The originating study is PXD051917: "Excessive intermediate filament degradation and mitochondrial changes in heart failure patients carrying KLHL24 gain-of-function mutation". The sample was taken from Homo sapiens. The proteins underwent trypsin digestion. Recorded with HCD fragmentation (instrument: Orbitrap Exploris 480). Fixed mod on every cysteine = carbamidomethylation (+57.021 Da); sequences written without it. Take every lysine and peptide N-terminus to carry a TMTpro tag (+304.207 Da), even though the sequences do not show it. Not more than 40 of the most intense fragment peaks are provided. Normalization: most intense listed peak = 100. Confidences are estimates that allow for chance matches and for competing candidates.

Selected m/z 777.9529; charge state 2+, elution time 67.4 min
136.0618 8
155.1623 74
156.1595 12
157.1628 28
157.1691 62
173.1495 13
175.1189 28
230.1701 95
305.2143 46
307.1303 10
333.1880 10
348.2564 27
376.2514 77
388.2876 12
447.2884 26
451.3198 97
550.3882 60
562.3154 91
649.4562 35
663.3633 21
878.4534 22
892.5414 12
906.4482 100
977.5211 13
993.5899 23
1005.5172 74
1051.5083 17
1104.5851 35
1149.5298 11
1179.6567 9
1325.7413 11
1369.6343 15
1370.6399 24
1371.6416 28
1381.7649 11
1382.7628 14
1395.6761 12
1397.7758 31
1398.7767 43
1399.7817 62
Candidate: AADTNEVVK - 0.99
Modified residues: only the fixed ones
Molecular formula: C55[13C]14H117N13[15N]4O22
Monoisotopic mass: 1553.8910 Da
Precursor error: +0.1 ppm
Bonds covered: 7 of 8
Source protein: Inositol polyphosphate-5-phosphatase A (INPP5A, Q14642)
Position in protein: 257-265
Species: Homo sapiens
Measured neutral mass: 1553.891 Da
Residues the ladder does not order: N5-E6
Assignments:
ion	m/z
y1	451.3198
y2	550.3882
y3	649.4562
y5	892.5414
y6	993.5899
y8	1179.6567
b1	376.2514
b2	447.2884
b3	562.3154
b4	663.3633
b6	906.4482
b7	1005.5172
b8	1104.5851
a1	348.2564
a6	878.4534
a7	977.5211
intact tag	305.2143